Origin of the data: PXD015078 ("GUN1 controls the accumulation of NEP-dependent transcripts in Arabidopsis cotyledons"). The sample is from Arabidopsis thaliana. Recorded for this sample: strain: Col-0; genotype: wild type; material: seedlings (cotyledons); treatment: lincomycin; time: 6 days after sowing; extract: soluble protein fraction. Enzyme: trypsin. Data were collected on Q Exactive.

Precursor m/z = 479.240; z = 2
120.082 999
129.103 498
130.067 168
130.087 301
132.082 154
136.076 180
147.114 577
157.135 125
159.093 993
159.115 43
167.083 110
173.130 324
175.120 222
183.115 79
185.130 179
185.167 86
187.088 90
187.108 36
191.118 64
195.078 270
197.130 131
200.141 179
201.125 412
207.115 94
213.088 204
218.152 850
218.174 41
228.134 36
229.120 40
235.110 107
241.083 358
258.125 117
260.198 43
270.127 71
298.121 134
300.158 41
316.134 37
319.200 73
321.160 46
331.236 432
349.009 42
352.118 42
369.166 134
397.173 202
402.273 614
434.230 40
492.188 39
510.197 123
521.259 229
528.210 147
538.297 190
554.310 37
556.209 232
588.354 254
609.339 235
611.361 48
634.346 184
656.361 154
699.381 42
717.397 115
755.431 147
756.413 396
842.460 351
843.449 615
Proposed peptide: [Gln->pyro-Glu]-QEEWALAK
Estimated confidence: 0.99
Close rivals: nothing close
Modifications: cyclisation to pyroglutamate on the N-terminus | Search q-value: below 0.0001 | Measured neutral mass: 956.465 Da | Residues whose order the peaks leave open: Q1-E2
Peak assignments: y1-H2O 129.10, y1-NH3 130.09, y1 147.11, int AL-CO 157.14, immonium W 159.09, int AL 185.13, y2-H2O 200.14, y2-NH3 201.13, a2 213.09, y2 218.15, b2 241.08, int WA 258.13, int EW-H2O 298.12, int EW 316.13, y3 331.24, b3-H2O 352.12, y4 402.27, a4 528.21, b4 556.21, y5 588.35, y6-H2O 699.38, y6 717.40